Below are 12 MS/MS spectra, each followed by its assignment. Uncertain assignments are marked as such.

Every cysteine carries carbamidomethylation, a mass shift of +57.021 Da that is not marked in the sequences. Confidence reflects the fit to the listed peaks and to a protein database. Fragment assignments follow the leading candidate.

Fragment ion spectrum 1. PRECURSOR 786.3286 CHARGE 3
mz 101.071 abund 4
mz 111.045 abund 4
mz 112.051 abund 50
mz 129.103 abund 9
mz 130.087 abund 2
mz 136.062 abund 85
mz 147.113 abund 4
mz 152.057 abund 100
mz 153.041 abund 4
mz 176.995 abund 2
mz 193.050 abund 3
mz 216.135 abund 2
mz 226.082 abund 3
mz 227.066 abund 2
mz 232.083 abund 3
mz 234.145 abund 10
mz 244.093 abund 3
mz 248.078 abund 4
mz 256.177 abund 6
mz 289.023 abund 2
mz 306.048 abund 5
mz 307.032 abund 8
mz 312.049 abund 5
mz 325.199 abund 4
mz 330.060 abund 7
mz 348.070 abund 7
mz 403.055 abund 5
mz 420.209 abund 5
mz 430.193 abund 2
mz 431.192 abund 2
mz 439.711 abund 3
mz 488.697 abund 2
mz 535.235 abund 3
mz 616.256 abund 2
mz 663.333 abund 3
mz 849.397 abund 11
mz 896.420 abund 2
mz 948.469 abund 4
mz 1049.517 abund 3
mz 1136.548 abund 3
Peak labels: nothing assigned
Proposed peptide: unknown

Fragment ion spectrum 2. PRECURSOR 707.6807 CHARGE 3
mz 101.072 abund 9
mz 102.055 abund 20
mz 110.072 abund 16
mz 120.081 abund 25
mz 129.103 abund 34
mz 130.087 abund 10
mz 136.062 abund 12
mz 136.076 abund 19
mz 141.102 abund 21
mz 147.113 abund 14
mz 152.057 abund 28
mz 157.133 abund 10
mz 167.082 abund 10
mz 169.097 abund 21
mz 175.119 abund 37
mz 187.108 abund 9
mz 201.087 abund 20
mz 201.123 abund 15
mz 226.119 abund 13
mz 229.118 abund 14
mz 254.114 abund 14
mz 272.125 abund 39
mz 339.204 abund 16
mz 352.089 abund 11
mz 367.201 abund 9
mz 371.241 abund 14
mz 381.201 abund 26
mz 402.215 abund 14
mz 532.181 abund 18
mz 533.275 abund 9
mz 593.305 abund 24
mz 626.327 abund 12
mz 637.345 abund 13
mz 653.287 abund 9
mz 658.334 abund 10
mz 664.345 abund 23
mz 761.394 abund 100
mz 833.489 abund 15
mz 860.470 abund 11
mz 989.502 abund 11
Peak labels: nothing assigned
Proposed peptide: not identified

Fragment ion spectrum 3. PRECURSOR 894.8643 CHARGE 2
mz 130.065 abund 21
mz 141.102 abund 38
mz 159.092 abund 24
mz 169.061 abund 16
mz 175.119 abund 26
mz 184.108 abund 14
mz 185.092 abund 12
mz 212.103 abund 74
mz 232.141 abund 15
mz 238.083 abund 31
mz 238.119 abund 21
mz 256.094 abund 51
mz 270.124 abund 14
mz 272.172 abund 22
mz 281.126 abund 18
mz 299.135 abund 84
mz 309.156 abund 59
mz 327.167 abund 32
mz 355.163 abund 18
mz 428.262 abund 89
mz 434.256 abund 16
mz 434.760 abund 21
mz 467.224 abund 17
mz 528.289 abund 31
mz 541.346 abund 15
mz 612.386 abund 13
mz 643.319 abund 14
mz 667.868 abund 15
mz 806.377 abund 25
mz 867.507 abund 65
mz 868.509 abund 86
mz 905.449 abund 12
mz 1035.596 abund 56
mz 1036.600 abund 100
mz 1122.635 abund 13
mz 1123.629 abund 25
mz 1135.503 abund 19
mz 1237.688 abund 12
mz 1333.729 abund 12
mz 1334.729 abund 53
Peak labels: nothing assigned
Proposed peptide: unidentified

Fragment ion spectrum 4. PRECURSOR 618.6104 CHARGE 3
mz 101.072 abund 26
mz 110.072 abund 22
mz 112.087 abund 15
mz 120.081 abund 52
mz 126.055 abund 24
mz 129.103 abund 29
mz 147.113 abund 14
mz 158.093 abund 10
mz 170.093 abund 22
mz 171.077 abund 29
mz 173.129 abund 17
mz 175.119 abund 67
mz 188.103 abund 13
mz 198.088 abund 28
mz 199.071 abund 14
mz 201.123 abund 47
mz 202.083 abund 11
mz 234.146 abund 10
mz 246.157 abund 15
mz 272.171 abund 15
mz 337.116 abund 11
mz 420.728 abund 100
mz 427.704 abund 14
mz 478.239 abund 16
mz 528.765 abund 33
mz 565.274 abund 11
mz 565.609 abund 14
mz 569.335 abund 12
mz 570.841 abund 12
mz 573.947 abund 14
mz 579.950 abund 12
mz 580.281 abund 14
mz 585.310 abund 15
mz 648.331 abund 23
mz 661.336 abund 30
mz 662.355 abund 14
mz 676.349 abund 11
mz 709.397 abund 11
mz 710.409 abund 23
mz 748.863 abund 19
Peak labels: nothing assigned
Proposed peptide: no confident match

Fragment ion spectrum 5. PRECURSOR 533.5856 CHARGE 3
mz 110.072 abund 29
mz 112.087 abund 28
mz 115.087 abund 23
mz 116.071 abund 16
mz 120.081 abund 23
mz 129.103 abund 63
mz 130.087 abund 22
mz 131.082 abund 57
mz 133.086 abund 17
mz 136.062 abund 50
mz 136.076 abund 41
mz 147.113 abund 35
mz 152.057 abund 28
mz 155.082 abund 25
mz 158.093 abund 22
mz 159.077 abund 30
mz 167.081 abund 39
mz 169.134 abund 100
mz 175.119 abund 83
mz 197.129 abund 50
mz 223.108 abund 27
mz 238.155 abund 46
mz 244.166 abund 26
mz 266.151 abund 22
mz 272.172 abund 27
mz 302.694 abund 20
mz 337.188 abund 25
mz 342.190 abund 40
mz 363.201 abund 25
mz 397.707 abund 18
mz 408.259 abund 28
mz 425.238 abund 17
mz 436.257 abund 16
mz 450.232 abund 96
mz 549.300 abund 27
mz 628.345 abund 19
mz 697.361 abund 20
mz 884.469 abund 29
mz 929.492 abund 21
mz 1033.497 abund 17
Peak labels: nothing assigned
Proposed peptide: unknown

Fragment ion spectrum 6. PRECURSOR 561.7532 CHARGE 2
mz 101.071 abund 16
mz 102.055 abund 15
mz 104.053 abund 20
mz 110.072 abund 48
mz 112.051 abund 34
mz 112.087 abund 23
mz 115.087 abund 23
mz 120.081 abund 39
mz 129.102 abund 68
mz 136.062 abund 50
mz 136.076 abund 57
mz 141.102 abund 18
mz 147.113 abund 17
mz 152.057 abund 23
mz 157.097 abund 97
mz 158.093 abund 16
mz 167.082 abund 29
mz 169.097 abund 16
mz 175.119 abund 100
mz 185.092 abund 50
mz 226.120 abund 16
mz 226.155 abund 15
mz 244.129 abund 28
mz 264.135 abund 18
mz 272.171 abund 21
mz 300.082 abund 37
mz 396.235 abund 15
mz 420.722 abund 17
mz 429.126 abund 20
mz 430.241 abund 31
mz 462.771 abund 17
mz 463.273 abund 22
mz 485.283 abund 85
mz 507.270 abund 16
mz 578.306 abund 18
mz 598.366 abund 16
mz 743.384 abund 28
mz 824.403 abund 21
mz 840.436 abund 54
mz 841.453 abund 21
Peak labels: nothing assigned
Proposed peptide: no peptide assigned

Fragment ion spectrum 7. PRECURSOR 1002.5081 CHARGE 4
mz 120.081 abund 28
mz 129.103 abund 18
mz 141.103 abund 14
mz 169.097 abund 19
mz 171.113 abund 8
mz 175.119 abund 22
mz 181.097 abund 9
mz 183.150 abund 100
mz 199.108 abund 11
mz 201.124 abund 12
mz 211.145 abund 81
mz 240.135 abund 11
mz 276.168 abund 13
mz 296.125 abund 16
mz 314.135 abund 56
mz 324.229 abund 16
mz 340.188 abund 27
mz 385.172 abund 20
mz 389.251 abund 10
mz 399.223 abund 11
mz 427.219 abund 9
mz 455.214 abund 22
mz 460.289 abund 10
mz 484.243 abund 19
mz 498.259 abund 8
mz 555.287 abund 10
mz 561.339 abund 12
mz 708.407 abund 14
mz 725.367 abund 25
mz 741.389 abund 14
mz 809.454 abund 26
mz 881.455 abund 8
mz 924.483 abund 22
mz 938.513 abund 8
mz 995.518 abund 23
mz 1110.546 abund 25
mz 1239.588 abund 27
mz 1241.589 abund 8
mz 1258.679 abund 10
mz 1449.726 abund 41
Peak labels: nothing assigned
Proposed peptide: none found

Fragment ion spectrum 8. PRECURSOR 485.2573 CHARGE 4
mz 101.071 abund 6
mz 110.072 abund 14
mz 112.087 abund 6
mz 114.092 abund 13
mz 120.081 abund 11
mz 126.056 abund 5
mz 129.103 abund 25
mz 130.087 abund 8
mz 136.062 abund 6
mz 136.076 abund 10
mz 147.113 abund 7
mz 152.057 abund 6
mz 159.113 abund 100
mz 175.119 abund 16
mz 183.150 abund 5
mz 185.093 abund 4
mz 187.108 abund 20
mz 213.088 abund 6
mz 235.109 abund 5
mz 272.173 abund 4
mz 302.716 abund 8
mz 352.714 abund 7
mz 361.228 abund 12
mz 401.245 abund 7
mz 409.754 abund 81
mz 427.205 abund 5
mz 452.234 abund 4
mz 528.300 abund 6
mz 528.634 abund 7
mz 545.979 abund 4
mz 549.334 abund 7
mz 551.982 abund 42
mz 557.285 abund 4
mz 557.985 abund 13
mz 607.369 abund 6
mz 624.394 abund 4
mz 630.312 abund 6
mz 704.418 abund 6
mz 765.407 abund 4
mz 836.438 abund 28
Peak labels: nothing assigned
Proposed peptide: unassigned

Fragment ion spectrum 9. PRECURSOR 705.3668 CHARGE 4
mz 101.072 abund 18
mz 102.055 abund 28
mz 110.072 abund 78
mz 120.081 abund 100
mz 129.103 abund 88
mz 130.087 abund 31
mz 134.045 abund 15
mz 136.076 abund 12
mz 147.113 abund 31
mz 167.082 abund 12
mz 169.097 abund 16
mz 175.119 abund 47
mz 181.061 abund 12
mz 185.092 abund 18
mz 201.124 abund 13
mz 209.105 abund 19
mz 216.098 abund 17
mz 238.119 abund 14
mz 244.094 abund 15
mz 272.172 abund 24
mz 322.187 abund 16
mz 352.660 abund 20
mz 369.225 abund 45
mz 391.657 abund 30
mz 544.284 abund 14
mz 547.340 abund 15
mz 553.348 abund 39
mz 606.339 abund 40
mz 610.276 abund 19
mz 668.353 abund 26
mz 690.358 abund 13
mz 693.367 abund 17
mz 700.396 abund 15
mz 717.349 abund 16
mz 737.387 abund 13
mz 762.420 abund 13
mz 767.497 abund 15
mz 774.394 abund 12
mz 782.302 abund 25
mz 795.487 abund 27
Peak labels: nothing assigned
Proposed peptide: no peptide assigned

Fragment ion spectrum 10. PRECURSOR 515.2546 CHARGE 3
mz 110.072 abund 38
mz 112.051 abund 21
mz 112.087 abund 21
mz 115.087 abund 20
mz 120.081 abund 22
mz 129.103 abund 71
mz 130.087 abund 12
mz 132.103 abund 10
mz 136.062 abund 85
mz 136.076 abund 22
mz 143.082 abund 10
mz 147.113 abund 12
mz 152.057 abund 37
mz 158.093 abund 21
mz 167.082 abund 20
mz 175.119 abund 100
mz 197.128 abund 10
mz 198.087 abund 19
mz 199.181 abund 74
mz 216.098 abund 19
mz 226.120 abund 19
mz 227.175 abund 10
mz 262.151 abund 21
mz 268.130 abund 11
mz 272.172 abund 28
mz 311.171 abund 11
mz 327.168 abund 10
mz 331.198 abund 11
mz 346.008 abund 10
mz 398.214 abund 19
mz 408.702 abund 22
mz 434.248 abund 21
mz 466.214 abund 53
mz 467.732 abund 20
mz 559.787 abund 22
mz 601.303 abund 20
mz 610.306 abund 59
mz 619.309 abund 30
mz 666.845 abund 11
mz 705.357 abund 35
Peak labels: nothing assigned
Proposed peptide: unknown

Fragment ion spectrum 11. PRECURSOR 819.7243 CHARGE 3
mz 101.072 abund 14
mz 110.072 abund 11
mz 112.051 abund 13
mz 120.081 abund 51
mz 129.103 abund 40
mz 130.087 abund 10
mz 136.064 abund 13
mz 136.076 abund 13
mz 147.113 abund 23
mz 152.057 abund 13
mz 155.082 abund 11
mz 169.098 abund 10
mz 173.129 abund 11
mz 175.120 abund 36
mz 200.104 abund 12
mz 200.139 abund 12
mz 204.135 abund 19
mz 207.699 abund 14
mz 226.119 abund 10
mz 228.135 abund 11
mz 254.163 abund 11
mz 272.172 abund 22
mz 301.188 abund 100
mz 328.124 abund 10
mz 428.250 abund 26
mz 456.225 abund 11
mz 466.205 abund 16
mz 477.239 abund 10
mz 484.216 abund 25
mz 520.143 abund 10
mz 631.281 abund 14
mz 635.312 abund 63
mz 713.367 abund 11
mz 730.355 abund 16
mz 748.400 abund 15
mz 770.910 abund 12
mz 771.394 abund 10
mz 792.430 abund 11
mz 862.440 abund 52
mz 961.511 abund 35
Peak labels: nothing assigned
Proposed peptide: not identified

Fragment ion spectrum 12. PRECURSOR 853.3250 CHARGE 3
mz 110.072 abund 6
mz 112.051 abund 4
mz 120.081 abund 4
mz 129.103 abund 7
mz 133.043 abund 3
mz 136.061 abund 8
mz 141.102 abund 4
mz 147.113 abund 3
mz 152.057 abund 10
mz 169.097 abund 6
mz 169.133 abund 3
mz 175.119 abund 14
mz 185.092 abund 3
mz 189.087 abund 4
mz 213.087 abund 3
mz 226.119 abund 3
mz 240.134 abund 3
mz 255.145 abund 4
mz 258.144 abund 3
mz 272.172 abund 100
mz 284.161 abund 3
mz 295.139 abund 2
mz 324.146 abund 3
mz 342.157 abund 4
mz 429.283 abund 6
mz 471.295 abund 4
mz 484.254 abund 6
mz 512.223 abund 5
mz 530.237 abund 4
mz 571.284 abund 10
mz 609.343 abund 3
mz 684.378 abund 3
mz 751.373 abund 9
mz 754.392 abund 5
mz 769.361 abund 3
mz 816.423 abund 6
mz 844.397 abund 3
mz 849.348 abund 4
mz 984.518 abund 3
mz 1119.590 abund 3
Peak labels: nothing assigned
Proposed peptide: no peptide assigned

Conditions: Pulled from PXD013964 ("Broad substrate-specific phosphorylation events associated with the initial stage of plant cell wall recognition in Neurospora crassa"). Organism(s): Neurospora crassa. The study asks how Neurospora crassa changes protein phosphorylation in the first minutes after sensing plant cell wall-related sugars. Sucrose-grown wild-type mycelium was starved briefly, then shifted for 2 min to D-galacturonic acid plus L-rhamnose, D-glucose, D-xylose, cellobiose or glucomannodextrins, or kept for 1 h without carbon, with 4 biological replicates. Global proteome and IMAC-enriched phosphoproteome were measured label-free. Instrument used: Q Exactive.